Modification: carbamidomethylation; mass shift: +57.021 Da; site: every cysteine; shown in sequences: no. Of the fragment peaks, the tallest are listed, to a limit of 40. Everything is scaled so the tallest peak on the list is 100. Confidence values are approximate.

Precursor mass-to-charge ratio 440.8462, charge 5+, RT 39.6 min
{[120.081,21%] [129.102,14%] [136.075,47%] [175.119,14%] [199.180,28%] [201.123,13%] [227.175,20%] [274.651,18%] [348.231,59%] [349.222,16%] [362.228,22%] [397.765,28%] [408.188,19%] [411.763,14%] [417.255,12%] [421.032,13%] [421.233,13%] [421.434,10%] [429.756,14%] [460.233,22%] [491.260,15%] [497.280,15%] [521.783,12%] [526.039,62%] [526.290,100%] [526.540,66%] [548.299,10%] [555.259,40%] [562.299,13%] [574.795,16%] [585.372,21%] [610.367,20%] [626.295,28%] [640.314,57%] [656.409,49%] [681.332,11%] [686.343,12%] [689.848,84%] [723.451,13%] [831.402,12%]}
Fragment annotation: y1 = 175.12 | y3 = 417.26 | y4 = 548.30 | y4++ = 274.65 | y9++ = 574.80 | y10++ = 640.31 | y11++ = 689.85 | y11+++ = 460.23 | y17^5 = 421.03 | b7++ = 411.76 | y11-NH3++ = 681.33 | internal-PRKD = 497.28 | internal-PRKDL = 610.37 | internal-PRKDLI = 723.45 | y17^5 isotope = 421.23 | y17^5 2nd isotope = 421.43
Best hit: VPRKDLIVMLRDTDMNKR
Confidence: fairly confident, 90%
PTMs: none | Calculated mass: 2199.1980 Da | Precursor error: -1.5 ppm | Stretches of unproven order: P2-I7, L10-D14, N16-K17

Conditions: Source species: Homo sapiens. Protease: trypsin. These are HCD spectra.